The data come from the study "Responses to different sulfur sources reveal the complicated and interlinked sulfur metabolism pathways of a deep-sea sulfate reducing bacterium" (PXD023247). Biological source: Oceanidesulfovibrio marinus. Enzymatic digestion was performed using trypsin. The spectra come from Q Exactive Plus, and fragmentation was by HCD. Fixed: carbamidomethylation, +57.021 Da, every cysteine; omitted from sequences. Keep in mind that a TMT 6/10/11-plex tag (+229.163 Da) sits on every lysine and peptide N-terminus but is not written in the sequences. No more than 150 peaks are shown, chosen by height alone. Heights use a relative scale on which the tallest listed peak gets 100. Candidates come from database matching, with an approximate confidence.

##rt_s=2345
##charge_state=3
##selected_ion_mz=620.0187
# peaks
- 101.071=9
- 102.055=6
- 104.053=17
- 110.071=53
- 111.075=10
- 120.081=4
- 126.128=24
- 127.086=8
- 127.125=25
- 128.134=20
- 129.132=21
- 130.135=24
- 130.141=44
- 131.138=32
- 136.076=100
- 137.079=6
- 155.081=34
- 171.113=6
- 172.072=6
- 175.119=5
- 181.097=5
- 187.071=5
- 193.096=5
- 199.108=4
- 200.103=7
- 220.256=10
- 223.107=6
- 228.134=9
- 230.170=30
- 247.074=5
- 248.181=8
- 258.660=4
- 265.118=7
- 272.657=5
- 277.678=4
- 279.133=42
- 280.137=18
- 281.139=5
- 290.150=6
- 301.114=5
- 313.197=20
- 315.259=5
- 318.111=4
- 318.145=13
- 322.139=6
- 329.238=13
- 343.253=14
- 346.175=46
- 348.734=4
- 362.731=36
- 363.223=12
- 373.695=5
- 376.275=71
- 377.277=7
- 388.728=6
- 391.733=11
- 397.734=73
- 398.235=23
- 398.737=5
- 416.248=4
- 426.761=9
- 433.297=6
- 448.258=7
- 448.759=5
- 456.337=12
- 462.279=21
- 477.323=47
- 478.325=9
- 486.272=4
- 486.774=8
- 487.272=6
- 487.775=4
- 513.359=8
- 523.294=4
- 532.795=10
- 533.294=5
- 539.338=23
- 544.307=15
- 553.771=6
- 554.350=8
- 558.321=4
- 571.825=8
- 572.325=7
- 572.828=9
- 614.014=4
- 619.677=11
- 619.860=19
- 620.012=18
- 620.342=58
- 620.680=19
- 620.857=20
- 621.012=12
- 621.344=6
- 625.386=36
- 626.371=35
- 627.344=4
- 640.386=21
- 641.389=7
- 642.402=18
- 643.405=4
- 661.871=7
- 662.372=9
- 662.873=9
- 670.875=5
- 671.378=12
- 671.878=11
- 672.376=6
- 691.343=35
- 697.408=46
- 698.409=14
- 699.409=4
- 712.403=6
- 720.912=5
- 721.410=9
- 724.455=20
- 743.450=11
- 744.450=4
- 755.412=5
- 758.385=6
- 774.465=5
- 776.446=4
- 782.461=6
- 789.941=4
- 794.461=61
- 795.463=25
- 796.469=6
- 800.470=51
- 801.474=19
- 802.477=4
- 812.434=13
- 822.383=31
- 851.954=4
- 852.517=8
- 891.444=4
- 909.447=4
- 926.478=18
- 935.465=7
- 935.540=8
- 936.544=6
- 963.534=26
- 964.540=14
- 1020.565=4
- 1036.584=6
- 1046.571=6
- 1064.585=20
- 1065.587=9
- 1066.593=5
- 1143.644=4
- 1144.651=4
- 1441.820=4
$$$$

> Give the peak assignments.
y1 +K (376.275); y2 +T (477.323); y3 +Y (640.386); y4 +G (697.408); y5 +P (794.461); y5^2 (397.734); y6^2 +T (448.258); b1 +L (343.253); b2 +L (456.337); b3 +G (513.359); b4 +E (642.402); b5 +T (743.450); b6 +G (800.470); b7 +Y (963.534); b8 +T (1064.585); y5-H2O (776.446); y5-H2O^2 (388.728); b6-H2O (782.461); b8-H2O (1046.571); a1 (315.259); a7 (935.540); a8 (1036.584); p-H2O^3 (614.014); p^3 (620.012); PG-CO internal (127.086); PG internal (155.081); LG internal (171.113); TP-H2O internal (181.097); GE internal (187.071); TP internal (199.108); YT internal (265.118); PGY internal (318.145); TGY internal (322.139); immonium E (102.055); immonium Y (136.076); whole tag (230.170); reporter ion (126.128); reporter ion (127.125); reporter ion (128.134); reporter ion (129.132); reporter ion (130.135); reporter ion (130.141); reporter ion (131.138); immonium Y M+1 (137.079); y1 M+1 (377.277); y5^2 M+1 (398.235); y5^2 M+2 (398.737); y6^2 M+1 (448.759); y2 M+1 (478.325); y3 M+1 (641.389); b4 M+1 (643.405); y4 M+1 (698.409); y4 M+2 (699.409); b5 M+1 (744.450); y5 M+1 (795.463); y5 M+2 (796.469); b6 M+1 (801.474); b6 M+2 (802.477); a7 M+1 (936.544); b7 M+1 (964.540); b8 M+1 (1065.587); b8 M+2 (1066.593)

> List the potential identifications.
LLGETGYTPGYTK
Conf.: 99%
Another precursor seems to contribute: WQM(ox)MINGESYK, charge 3, m/z 620.99; its peaks: y2 (539.338); b2 (544.307); y3 (626.371); b3 (691.343); y4 (755.412); y5 (812.434); b4 (822.383); y6 (926.478); b5 (935.465)